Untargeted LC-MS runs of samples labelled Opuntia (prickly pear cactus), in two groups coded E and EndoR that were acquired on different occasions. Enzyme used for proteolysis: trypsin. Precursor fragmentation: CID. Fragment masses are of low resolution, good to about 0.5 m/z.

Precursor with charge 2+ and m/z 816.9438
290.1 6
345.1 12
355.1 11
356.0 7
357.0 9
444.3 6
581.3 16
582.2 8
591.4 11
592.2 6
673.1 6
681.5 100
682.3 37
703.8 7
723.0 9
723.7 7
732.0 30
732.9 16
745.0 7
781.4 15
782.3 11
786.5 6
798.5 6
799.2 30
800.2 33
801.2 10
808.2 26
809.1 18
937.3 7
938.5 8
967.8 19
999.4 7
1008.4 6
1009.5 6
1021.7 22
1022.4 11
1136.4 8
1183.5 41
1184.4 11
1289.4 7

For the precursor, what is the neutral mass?
1631.873 Da, found by subtracting 1.00728 from the m/z and multiplying the difference by 2.

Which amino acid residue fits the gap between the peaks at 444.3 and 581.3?
Subtraction gives 137.0, which matches the residue mass of histidine (H) (137.1).

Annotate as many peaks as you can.
345.1 = y(3)+ +AVR, 444.3 = y(4)+ +V, 581.3 = y(5)+ +H, 937.3 = y(8)+ +QEV, 1008.4 = y(9)+ +A, 1136.4 = y(10)+ +Q, 681.5 = y(12)++ +PQ, 732.0 = y(13)++ +T, 723.0 = y(13)-H2O++

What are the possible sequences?
VATPQQAQEVHVAVR
Certainty: 99%

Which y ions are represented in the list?
y3, y4, y5, y8, y9, y10, y12 and y13.

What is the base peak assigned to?
It is y(12)++ at m/z 681.5: the last 12 residues (PQQAQEVHVAVR), charge 2+.

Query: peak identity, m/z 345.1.
m/z 345.1 is identified as y(3)+, representing the last 3 residues (AVR), charge 1+.